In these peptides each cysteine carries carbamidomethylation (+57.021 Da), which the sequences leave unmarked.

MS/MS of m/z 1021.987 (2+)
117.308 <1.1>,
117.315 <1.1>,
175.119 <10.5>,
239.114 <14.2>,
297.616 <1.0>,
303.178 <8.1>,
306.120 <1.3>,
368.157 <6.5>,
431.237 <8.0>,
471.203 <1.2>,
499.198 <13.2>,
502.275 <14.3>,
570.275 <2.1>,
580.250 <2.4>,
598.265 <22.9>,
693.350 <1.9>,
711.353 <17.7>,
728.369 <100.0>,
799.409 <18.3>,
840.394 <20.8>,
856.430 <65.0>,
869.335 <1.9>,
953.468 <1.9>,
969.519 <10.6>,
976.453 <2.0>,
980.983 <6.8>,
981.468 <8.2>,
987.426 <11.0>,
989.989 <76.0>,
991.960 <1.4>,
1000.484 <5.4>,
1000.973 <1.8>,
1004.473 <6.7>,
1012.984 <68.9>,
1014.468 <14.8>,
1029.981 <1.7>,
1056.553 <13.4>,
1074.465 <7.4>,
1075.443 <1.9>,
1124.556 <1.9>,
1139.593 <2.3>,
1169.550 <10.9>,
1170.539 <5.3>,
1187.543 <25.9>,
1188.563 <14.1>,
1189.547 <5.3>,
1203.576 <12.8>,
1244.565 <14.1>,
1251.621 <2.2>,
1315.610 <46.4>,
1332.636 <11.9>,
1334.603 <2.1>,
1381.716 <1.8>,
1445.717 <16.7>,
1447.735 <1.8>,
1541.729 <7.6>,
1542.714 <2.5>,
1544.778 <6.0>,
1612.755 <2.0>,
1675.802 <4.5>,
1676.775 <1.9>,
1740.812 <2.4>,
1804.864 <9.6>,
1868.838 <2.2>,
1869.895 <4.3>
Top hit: HTEMVLEM(ox)SIGAPEAQQR
Probability correct: 99%
Formula: C84H139N25O30S2
Explained intensity: 86%
Bond coverage: 16 of 17
Protein: Surfactant protein C (SFTPC, P11686)
Taxon: Homo sapiens
Order not fixed by the main ion series: P13-E14
Matched peaks:
mz,ion
728.369,y(6)
989.989,precursor-CH4SO 2+
1012.984,precursor-H2O 2+
856.430,y(8)
1315.610,b(12)
1187.543,b(10)
598.265,b(5)
840.394,b(7)
799.409,y(7)
711.353,b(6)
1445.717,y(13)
502.275,y(4)
239.114,b(2)
1244.565,b(11)
1056.553,y(10)
499.198,b(4)
1203.576,y(11)
1332.636,y(12)
987.426,b(8)
1169.550,b(10)-H2O
969.519,y(9)
175.119,y(1)
1804.864,y(16)
303.178,y(2)
431.237,y(3)
1074.465,b(9)
368.157,b(3)
1544.778,y(14)
1675.802,y(15)
1740.812,b(16)
580.250,b(5)-H2O
1868.838,b(17)
570.275,a(5)
1612.755,b(15)
693.350,b(6)-H2O
953.468,y(17) 2+
1381.716,y(13)-CH4SO
471.203,a(4)

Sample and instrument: Organism of origin: Homo sapiens. The proteins underwent trypsin digestion. The peptide ions were fragmented by HCD.